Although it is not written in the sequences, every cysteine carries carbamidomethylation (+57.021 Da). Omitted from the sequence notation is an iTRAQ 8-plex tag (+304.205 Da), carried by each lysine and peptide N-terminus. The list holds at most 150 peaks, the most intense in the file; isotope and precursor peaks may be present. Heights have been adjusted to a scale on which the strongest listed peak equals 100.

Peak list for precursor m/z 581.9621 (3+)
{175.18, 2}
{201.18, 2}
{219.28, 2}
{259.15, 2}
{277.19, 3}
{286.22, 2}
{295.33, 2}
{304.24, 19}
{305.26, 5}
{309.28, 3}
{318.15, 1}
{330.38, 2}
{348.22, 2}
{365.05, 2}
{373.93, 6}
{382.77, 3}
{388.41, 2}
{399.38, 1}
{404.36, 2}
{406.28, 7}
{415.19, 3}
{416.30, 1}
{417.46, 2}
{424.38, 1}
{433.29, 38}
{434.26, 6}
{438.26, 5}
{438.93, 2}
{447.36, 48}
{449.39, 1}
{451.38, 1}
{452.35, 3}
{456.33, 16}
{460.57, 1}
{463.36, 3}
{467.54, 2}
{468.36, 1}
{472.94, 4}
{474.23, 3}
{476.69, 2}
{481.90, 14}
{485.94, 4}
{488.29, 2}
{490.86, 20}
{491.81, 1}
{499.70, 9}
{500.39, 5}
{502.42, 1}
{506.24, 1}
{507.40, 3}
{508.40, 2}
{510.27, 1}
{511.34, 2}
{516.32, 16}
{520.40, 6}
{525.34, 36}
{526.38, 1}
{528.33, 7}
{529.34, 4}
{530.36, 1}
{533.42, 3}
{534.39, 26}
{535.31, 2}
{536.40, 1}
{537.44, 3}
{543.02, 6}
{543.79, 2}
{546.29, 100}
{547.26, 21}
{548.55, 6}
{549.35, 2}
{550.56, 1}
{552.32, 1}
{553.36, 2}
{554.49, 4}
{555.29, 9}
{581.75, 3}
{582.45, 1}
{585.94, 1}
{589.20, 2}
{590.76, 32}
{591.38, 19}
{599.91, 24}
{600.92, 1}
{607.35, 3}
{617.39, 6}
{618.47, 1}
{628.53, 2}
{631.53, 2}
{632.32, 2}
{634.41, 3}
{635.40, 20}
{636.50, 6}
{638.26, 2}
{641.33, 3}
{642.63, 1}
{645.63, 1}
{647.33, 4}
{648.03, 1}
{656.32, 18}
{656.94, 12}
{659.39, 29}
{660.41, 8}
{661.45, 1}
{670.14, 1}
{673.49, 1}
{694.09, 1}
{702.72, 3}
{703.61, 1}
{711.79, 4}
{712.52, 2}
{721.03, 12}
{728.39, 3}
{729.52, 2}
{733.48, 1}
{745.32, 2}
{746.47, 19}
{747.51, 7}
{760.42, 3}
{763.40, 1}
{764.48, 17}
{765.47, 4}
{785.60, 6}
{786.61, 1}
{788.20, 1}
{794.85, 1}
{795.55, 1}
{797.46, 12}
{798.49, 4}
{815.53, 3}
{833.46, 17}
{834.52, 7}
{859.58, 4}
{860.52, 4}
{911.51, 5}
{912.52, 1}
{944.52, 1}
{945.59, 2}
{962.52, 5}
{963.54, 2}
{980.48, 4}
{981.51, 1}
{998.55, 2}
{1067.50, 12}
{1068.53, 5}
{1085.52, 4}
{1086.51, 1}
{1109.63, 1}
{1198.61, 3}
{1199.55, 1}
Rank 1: TGTAEM[Oxidation]SSILEER - 0.99
Modified residues: oxidation on M6
Monoisotopic mass: 1742.8663 Da
Precursor mass error: -1.1 ppm
Backbone bonds with an ion: 12 of 12
Precursor neutral mass: 1742.864 Da
Residues the ladder does not order: none
Assigned peaks:
  175.18 y1
  286.22 y2-H2O
  304.24 y2
  406.28 b1
  415.19 y3-H2O
  416.30 y3-H2O isotope
  433.29 y3
  434.26 y3 isotope
  447.36 b6-H2O 2+
  456.33 b6 2+
  463.36 b2
  481.90 y8-H2O 2+
  490.86 y8 2+ or b7-H2O 2+
  499.70 b7 2+
  528.33 y4-H2O
  534.39 b8-H2O 2+
  546.29 y4
  547.26 y4 isotope
  555.29 y9 2+
  590.76 y10 2+
  599.91 b9 2+
  617.39 b4-H2O
  618.47 b4-H2O isotope
  635.40 b4
  636.50 b4 isotope
  656.32 b10 2+
  659.39 y5
  660.41 y5 isotope
  721.03 b11 2+
  746.47 y6
  747.51 y6 isotope
  764.48 b5
  765.47 b5 isotope
  833.46 y7
  834.52 y7 isotope
  911.51 b6
  912.52 b6 isotope
  998.55 b7
  1067.50 b8-H2O
  1068.53 b8-H2O isotope
  1085.52 b8
  1086.51 b8 isotope
  1198.61 b9
  1199.55 b9 isotope

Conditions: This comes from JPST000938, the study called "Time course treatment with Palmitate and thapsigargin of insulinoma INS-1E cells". The sample derives from Rattus rattus. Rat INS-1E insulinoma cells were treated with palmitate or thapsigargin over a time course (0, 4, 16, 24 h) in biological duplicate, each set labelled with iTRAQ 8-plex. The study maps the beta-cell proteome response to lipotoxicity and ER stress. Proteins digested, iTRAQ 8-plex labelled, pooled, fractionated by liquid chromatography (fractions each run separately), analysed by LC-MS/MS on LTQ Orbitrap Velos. Conditions of this sample: material: INS-1E insulinoma cells; strain: INS-1E. The protease used was trypsin. Instrument and fragmentation method: LTQ Orbitrap Velos, CID. Fragment tolerance: 0.5 m/z.